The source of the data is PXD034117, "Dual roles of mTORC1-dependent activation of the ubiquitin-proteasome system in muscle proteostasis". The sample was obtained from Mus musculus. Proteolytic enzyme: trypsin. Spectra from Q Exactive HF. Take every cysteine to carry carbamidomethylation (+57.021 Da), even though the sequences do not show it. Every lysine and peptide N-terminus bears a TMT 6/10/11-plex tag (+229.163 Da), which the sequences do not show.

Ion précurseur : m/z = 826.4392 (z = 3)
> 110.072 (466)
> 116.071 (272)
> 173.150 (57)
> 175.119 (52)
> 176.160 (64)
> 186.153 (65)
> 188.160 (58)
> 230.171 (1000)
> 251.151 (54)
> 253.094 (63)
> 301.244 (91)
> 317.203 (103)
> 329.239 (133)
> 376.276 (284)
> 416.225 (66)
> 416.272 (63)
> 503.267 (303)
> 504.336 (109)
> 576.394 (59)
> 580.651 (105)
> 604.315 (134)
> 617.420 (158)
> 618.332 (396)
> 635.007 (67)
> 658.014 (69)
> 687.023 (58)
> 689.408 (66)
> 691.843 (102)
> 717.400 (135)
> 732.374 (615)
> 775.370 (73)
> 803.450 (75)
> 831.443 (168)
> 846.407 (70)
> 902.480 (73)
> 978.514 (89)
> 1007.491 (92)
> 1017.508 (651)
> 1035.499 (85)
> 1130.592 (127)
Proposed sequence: VSSDNVADLHDKYSSVSVP
Probability correct: 99%
Modifications: only the fixed ones
Chemical formula: C102[13C]8H175N25[15N]2O37
Calculated mass: 2476.2851 Da
Mass error: +4.3 ppm
Explained intensity: 64%
Bond coverage: 10 of 18
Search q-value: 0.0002
From protein: Proteasome subunit beta type-5 (Psmb5, O55234)
Protein's organism: Mus musculus
Stretches of unproven order: S3-D4, H10-D11, K12-V18
Marked peaks: 110.072 = H immonium, 116.071 = y1, 230.171 = tag ion, 251.151 = internal LH, 253.094 = internal HD, 301.244 = a1, 329.239 = b1, 416.272 = b2, 618.332 = b4, 691.843 = b11++, 732.374 = b5, 803.450 = a6, 831.443 = b6, 902.480 = b7, 1017.508 = b8, 1130.592 = b9